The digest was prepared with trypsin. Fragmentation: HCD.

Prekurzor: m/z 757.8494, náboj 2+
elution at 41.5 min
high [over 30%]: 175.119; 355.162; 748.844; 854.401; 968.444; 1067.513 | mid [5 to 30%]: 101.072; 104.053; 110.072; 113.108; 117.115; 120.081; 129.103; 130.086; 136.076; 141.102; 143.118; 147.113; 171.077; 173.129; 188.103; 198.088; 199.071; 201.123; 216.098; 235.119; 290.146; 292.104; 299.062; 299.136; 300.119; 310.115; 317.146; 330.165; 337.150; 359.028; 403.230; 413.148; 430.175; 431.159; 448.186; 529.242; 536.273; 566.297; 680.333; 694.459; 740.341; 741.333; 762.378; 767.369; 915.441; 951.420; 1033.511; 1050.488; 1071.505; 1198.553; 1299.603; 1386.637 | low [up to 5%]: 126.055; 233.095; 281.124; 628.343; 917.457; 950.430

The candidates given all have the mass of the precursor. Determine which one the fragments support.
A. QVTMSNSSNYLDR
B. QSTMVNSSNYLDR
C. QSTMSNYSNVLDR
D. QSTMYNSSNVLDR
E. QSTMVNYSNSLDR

(B)

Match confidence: 0.99
Interpreted peaks: 968.44 (y8+), 1067.51 (y9+), 748.84 (prec-H2O++), 175.12 (y1+), 854.40 (y7+), 1198.55 (y10+), 1299.60 (y11+), 136.08 (imm(Y)), 216.10 (b2+), 767.37 (y6+), 431.16 (b4-NH3+), 299.14 (b3-H2O+), 317.15 (b3+), 951.42 (y8-NH3+), 101.07 (a1+), 198.09 (b2-H2O+), 300.12 (b3-NH3+), 430.18 (b4-H2O+), 104.05 (imm(M)), 1386.64 (y12+), 188.10 (a2+), 566.30 (y4+), 290.15 (y2+), 199.07 (b2-NH3+), 403.23 (y3+), 529.24 (b5-H2O+), 680.33 (y5+), 1050.49 (y9-NH3+), 448.19 (b4+), 233.10 (internal TM), 950.43 (y8-H2O+)